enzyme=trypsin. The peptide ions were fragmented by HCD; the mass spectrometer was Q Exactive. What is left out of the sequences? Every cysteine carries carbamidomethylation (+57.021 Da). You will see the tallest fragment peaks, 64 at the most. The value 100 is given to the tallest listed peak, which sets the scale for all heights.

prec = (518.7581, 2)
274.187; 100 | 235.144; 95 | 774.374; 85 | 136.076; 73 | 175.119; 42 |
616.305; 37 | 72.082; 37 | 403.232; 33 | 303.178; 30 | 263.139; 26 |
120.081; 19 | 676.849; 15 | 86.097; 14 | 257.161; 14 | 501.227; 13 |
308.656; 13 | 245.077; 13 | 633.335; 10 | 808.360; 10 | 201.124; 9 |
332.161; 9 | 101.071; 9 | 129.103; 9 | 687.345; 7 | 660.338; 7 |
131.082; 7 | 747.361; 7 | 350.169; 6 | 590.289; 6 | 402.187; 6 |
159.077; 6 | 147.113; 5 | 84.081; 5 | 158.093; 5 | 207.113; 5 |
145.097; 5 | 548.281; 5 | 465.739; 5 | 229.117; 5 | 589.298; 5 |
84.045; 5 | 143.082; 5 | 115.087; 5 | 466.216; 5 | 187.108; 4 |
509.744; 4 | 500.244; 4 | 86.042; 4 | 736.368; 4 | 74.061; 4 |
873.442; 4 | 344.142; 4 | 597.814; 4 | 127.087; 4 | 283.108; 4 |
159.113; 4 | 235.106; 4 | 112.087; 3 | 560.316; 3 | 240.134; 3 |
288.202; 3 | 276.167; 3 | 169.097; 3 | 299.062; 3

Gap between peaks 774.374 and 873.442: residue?
The peaks are 99.068 apart, matching valine (V) with residue mass 99.068.

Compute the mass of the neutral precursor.
Result 1035.502 Da; calc: (m/z − 1.00728) × 2.

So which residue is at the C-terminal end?
Arginine, i.e. R.

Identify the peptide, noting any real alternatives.
1) YVSAPTDQR (99%)

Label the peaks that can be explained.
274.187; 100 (?) | 235.144; 95 (a2) | 774.374; 85 (y7) | 136.076; 73 (immonium Y) | 175.119; 42 (y1) |
616.305; 37 (y5) | 72.082; 37 (immonium V) | 403.232; 33 (?) | 303.178; 30 (y2) | 263.139; 26 (b2) |
120.081; 19 (?) | 676.849; 15 (?) | 86.097; 14 (?) | 257.161; 14 (?) | 501.227; 13 (?) |
308.656; 13 (y5²⁺) | 245.077; 13 (?) | 633.335; 10 (?) | 808.360; 10 (?) | 201.124; 9 (?) |
332.161; 9 (b3-H2O) | 101.071; 9 (immonium Q) | 129.103; 9 (?) | 687.345; 7 (y6) | 660.338; 7 (?) |
131.082; 7 (int. SA-CO) | 747.361; 7 (?) | 350.169; 6 (b3) | 590.289; 6 (?) | 402.187; 6 (?) |
159.077; 6 (int. SA) | 147.113; 5 (?) | 84.081; 5 (?) | 158.093; 5 (y1-NH3) | 207.113; 5 (?) |
145.097; 5 (?) | 548.281; 5 (?) | 465.739; 5 (?) | 229.117; 5 (?) | 589.298; 5 (?) |
84.045; 5 (immonium Q-NH3) | 143.082; 5 (?) | 115.087; 5 (?) | 466.216; 5 (?) | 187.108; 4 (int. VS) |
509.744; 4 (?) | 500.244; 4 (?) | 86.042; 4 (?) | 736.368; 4 (?) | 74.061; 4 (immonium T) |
873.442; 4 (y8) | 344.142; 4 (?) | 597.814; 4 (?) | 127.087; 4 (?) | 283.108; 4 (?) |
159.113; 4 (int. VS-CO) | 235.106; 4 (?) | 112.087; 3 (immonium R-NH3) | 560.316; 3 (?) | 240.134; 3 (?) |
288.202; 3 (?) | 276.167; 3 (?) | 169.097; 3 (int. AP) | 299.062; 3 (?)

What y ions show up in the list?
y1, y2, y5, y6, y7 and y8.

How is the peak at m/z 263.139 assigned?
The ion b2 accounts for m/z 263.139: the first 2 residues (YV), charge 1+.

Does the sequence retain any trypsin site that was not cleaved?
Zero missed sites.

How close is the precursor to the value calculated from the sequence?
Referenced to the computed m/z of 518.7565, the error is +3.0 ppm.